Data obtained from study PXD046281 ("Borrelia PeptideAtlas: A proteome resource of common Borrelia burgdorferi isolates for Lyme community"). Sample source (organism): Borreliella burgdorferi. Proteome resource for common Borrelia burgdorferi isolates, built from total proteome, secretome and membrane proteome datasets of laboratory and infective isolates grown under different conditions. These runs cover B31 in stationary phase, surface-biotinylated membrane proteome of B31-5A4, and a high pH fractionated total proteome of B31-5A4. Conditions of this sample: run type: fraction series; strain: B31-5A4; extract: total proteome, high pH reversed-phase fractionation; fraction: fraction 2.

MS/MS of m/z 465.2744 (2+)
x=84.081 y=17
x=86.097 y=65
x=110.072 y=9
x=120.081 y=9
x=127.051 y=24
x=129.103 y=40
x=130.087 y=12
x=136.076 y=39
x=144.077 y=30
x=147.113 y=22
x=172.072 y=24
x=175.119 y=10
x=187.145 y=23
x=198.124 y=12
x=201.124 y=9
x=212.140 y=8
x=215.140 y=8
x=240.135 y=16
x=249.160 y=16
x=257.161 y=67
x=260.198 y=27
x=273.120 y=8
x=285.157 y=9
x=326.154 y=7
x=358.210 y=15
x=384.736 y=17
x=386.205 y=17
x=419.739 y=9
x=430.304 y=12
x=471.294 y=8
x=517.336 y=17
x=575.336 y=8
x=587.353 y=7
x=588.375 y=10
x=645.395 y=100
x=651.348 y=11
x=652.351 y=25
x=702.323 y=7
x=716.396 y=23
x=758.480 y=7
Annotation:
mz,ion
147.11,y1 +K
260.20,y2 +L
517.34,y4 +KE
645.40,y5 +Q
758.48,y6 +I
129.10,y1-H2O
130.09,y1-NH3
386.21,internal QKE
84.08,imm. K-NH3
86.10,imm. L/I
Likeliest peptide: [Acetyl]-EIQKELK [90%]
Formula: C41H72N10O14 | Precursor mass error: +12.1 ppm | Explained intensity: 41%